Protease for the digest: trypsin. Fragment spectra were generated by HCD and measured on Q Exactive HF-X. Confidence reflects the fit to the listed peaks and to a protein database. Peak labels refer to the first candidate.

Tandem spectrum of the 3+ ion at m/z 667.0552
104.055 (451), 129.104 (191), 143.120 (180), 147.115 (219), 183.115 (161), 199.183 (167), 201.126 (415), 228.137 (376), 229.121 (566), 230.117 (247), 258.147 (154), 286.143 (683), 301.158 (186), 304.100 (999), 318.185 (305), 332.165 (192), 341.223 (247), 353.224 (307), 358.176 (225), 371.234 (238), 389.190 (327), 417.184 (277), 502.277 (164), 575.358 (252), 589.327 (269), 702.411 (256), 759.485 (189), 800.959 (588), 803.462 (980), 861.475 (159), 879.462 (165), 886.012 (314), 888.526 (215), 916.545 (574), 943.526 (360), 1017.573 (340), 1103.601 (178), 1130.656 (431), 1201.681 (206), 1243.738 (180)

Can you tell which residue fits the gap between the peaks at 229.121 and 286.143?
The residue matching the gap of 57.022 is glycine (G), residue mass 57.021.

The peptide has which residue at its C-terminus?
That is lysine (K).

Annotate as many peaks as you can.
y1-H2O	129.104
y1	147.115
a2	201.126
b2	229.121
a3	258.147
b3	286.143
TQQ internal	358.176
y5	575.358
y7	759.485
y14^2+	800.959
y16^2+	886.012
y8	888.526
y17^2+	943.526
y9	1017.573
y10	1130.656
y11	1243.738

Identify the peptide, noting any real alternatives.
IDGITQQILEEALTQAKK
Estimated probability: 90%
Close rivals: none found
Likely interfering peptide: MGDLLTLAELEK, 2+, precursor 666.87. Ions: b3 304.100, b4 417.184, y5 589.327, y6 702.411, y7 803.462, y8 916.545, y11 1201.681